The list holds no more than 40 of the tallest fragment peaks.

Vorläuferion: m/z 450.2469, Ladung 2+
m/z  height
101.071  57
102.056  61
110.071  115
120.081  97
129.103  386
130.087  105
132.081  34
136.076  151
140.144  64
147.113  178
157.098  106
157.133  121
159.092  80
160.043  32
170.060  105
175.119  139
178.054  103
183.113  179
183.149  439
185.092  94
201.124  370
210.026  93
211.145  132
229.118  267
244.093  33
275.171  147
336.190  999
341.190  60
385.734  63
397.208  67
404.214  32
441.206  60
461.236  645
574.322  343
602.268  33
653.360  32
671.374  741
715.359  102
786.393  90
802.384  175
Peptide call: LDPIGEGAK - high, 85% / IDPLGEGAK - very low, 10%
Mods: none
Monoisotopic mass: 898.4760 Da
Error: +3.6 ppm
Backbone bonds with an ion: 7 of 8
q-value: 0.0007
Observed mass: 898.479 Da
Stretches of unproven order: G7-A8
Labelled peaks for the leading candidate: immonium E (102.056), y1-H2O+ (129.103), y1-NH3+ (130.087), y1+ (147.113), PI-CO internal (183.149), a2+ (201.124), PI internal (211.145), b2+ (229.118), GEG internal (244.093), y3+ (275.171), y7++ (336.190), PIGE internal (397.208), y4+ (404.214), y5+ (461.236), y6+ (574.322), y7-H2O+ (653.360), y7+ (671.374), y8+ (786.393)

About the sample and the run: This one is from Rosa x damascena. The sample: material: stem cell-derived exosome; extract: SDS-PAGE in-gel tryptic digest. Digestion protease: trypsin. Measurements were performed with Q Exactive as the instrument.